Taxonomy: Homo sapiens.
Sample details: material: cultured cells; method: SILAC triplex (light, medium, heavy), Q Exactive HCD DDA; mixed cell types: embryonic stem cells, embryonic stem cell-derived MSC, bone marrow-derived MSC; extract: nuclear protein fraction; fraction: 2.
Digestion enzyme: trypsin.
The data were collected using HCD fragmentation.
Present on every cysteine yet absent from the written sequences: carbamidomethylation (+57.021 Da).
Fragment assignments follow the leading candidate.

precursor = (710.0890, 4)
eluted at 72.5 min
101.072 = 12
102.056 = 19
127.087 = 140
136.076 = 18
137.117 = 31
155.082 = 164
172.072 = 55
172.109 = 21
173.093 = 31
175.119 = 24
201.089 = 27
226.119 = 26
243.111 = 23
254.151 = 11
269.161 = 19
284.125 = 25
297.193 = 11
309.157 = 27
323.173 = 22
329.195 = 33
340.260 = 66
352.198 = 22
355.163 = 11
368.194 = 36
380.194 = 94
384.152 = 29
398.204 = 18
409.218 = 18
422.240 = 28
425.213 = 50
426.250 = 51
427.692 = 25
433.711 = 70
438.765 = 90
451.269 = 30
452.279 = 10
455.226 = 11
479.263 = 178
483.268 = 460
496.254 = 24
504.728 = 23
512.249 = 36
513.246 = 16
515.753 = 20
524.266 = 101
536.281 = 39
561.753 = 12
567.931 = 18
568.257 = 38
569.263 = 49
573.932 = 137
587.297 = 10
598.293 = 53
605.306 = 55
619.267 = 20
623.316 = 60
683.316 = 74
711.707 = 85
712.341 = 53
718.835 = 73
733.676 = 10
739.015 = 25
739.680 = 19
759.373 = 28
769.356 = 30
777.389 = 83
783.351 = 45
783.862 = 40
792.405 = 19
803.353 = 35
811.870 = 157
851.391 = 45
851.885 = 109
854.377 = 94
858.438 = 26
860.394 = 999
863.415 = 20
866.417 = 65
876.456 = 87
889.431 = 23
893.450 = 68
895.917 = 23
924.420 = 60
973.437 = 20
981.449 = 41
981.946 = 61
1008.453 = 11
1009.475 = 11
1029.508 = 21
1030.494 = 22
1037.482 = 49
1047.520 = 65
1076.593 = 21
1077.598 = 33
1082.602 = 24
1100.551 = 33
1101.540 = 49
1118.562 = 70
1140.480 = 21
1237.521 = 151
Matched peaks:
175.119  y1 +R
329.195  y3 +PG
426.250  y4 +P
483.268  y5 +G
598.293  y6 +D
712.341  y7 +N
769.356  y8 +G
866.417  y9 +P
433.711  y9²⁺
1037.482  y11 +GN
683.316  y14²⁺ +GRD
718.835  y15²⁺ +A
783.351  y16²⁺ +E
811.870  y17²⁺ +G
860.394  y18²⁺ +P
573.932  y18³⁺
895.917  y19²⁺ +A
924.420  y20²⁺ +G
981.449  y21²⁺ +N
739.015  y24³⁺ +PGV
155.082  b2 +GP
309.157  b4 +PG
380.194  b5 +A
479.263  b6 +V
536.281  b7 +G
623.316  b8 +S
777.389  b10 +PG
876.456  b11 +V
1047.520  b13 +NG
1118.562  b14 +A
409.218  y4-NH3
803.353  y17-NH3²⁺
851.391  y18-H2O²⁺
851.885  y18-NH3²⁺
605.306  b8-H2O
759.373  b10-H2O
858.438  b11-H2O
1029.508  b13-H2O
1030.494  b13-NH3
1100.551  b14-H2O
1101.540  b14-NH3
127.087  a2
352.198  a5
451.269  a6
172.072  internal NG
173.093  internal EA-CO
201.089  internal EA
226.119  internal PGA
243.111  internal NGA
254.151  internal PGV
284.125  internal PGE
323.173  internal PPGA
355.163  internal APGE
368.194  internal PGVN
384.152  internal DGNP
422.240  internal PPGAV
425.213  internal PGVNG
496.254  internal PGVNGA
102.056  imm. E
981.946  y21²⁺ isotope
Top candidate: GPPGAVGSPGVNGAPGEAGRDGNPGNDGPPGR
Conf.: 0.99
Bonds covered: 24 of 31
Organism: Homo sapiens
Order taken from the database: G1-P2, P3-G4, P9-G10, G19-D21, G22-N23, P30-G31